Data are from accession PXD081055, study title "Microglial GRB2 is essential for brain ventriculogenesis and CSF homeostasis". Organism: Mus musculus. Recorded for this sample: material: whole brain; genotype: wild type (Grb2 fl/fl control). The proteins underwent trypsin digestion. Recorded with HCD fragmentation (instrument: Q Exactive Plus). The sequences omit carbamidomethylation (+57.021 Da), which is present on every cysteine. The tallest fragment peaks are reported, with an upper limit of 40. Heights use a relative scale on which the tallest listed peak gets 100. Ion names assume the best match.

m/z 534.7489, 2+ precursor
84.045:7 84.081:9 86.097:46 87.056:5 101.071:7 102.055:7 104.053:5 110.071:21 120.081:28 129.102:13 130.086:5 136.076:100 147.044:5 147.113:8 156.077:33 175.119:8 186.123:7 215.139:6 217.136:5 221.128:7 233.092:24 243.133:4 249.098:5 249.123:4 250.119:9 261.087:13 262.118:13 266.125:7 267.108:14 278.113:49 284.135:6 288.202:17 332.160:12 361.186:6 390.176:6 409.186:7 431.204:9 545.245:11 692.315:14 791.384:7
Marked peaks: 136.076 = Y immonium, 278.113 = b2, 156.077 = y1, 120.081 = F immonium, 110.071 = H immonium, 692.315 = y5, 267.108 = y2-NH3, 261.087 = b2-NH3, 262.118 = internal FN, 545.245 = y4, 431.204 = y3, 250.119 = a2, 266.125 = y2-H2O, 84.045 = Q-NH3 immonium, 409.186 = internal FNF, 791.384 = y6, 101.071 = Q immonium, 361.186 = internal NVF, 284.135 = y2, 390.176 = internal NFQ, 87.056 = N immonium
Interpretation: YNVFNFQH
Match confidence: 99%
Competing matches: none
Molecular formula: C51H65N13O13; Calculated mass: 1067.4825 Da; Intensity explained: 65%; Source protein: Metabotropic glutamate receptor 3 (Grm3, Q9QYS2); Location: 466-473; Protein's organism: Mus musculus; Precursor neutral mass: 1067.483 Da; Order not shown by the fragments: Y1-N2